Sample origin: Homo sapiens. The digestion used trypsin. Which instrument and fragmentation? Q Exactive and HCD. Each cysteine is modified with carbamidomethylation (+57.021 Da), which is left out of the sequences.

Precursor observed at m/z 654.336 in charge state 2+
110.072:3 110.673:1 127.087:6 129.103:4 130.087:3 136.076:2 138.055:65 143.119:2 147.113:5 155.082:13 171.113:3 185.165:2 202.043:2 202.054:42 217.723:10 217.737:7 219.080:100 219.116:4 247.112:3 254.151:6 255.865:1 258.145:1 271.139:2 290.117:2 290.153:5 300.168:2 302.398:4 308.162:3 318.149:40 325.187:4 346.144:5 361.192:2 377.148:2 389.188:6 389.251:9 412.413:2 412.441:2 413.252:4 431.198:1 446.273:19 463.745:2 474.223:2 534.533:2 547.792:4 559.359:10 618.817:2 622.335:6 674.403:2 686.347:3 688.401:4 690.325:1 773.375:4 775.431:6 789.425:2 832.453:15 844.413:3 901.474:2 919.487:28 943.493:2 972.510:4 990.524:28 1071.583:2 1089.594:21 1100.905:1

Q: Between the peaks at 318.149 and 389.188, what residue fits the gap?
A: With a residue mass of 71.037, alanine (A) matches the gap of 71.039.

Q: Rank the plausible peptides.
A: {"AM(ox)VASGSELGK(gg)K": "confident, 99%"}

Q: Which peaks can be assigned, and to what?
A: 129.103 (y1-H2O+); 130.087 (y1-NH3+); 143.119 (int(VA-CO)); 147.113 (y1+); 155.082 (b2-CH4SO+); 171.113 (int(VA)); 219.080 (b2+); 219.116 (int(M(ox)V-CO)); 247.112 (int(M(ox)V)); 254.151 (b3-CH4SO+); 258.145 (int(VAS)); 290.153 (a3+); 300.168 (int(GK(gg))); 318.149 (b3+); 325.187 (b4-CH4SO+); 361.192 (a4+); 389.188 (b4+); 389.251 (y2+); 413.252 (int(LGK(gg))); 446.273 (y3+); 559.359 (y4+); 618.817 (y11++); 622.335 (precursor-CH4SO++); 688.401 (y5+); 775.431 (y6+); 832.453 (y7+); 901.474 (y8-H2O+); 919.487 (y8+); 972.510 (y9-H2O+); 990.524 (y9+); 1071.583 (y10-H2O+); 1089.594 (y10+)

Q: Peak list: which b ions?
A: b2, b3 and b4.

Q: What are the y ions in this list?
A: y1, y2, y3, y4, y5, y6, y7, y8, y9, y10 and y11.